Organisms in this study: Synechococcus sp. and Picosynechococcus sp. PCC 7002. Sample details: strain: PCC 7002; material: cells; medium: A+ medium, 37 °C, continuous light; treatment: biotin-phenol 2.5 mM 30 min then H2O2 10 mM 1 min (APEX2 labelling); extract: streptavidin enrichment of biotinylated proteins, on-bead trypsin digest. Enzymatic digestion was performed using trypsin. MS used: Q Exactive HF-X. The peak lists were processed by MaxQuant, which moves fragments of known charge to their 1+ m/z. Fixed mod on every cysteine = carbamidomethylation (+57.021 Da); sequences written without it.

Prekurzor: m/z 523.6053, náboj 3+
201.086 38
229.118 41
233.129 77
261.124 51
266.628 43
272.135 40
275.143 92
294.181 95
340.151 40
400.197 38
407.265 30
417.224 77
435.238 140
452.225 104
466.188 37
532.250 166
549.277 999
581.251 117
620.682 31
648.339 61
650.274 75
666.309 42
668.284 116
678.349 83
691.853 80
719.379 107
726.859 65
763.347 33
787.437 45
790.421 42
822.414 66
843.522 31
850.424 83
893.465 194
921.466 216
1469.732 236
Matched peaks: 452.225 = y3; 549.277 = y4; 275.143 = y4^2+; 648.339 = y5; 719.379 = y6; 790.421 = y7; 691.853 = y13^2+; 1469.732 = y14; 466.188 = b5; 666.309 = b7; 850.424 = b9; 921.466 = b10; 272.135 = y2-NH3; 532.250 = y4-NH3; 266.628 = y4-NH3^2+; 726.859 = y14-NH3^2+; 893.465 = a10; 233.129 = internal-PY-CO; 261.124 = internal-PY; 417.224 = internal-PYR
Best match: VSAADISLAAVPYRN, carrying a sodium ion in place of a proton (+21.982 Da) at an undetermined site
Certainty: 0.90
Protein match: Phycobilisome rod-core linker polypeptide CpcG (cpcG, Q05238)